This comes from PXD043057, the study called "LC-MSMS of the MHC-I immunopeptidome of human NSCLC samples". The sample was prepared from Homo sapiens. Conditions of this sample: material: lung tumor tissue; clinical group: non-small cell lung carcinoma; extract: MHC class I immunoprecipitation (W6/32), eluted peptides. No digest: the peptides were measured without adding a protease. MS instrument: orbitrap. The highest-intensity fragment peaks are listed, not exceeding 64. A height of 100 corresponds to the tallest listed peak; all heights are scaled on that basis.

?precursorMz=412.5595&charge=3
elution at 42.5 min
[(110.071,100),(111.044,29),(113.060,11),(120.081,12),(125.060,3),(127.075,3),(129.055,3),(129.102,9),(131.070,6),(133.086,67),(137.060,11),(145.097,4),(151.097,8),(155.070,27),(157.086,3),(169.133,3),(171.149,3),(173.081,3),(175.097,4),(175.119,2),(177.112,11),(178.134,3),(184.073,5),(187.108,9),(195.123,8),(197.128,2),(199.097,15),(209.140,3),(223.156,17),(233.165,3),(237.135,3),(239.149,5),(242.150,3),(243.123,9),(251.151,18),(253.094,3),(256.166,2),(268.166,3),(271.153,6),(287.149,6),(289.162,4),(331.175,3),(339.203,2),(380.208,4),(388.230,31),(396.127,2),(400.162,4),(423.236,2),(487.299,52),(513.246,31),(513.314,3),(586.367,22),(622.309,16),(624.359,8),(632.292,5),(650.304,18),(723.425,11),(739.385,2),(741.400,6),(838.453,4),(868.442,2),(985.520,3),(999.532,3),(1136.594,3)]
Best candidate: HLFDHVVNRV (99%)
Precursor mass error: -0.3 ppm | Explained intensity: 53% | Backbone bonds with an ion: 6 of 9 | From protein: Unconventional myosin-VI (MYO6, Q9UM54) | Location: 430-439 | Precursor neutral mass: 1234.657 Da | Stretches of unproven order: H1-L2, N8-V10
Fragment matches:
y3 388.230
y4 487.299
y5 586.367
y6 723.425
y7 838.453
y8 985.520
b2 251.151
b4 513.246
b5 650.304
b3-H2O 380.208
b5-H2O 632.292
a2 223.156
a5 622.309
int. HV-CO 209.140
int. HV 237.135
int. DH 253.094
int. NR 271.153
int. FDH 400.162
immonium H 110.071
immonium F 120.081